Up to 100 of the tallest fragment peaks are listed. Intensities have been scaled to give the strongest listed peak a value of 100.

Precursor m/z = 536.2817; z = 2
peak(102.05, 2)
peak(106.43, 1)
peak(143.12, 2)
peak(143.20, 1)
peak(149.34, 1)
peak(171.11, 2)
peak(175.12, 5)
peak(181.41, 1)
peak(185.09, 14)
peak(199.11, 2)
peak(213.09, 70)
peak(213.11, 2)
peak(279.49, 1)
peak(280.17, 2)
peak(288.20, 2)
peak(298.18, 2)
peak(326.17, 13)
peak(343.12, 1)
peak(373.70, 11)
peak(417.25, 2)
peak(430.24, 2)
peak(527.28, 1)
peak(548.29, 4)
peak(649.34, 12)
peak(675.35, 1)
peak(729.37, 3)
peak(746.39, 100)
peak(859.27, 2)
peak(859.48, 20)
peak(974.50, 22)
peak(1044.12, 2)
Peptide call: PDLPTMLER
Confidence in the match: 99%
Matched intensity: 94%; Bond coverage: 7 of 8; Peptide ends: one end was not made by the enzyme; Order not fixed by the main ion series: L7-E8
Assignments: immonium E = 102.05 | PT-CO internal = 171.11 | y1 = 175.12 | a2 = 185.09 | PT internal = 199.11 | b2 = 213.09 | a3 = 298.18 | b3 = 326.17 | y6++ = 373.70 | y3 = 417.25 | y7++ = 430.24 | prec-H2O++ = 527.28 | y4 = 548.29 | y5 = 649.34 | y6-NH3 = 729.37 | y6 = 746.39 | y7 = 859.48 | y8 = 974.50

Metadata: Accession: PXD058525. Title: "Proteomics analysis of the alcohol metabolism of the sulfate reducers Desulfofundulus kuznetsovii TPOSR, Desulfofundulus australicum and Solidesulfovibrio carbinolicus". The sample: material: cells; genotype: wild type; treatment: electron donor: ethanol; dose: 20 mM; medium: sulfate basal medium with cobalt and vitamin B12; time: mid-exponential phase. Proteins were subjected to digestion with trypsin. Acquired on Orbitrap Exploris 480 with HCD.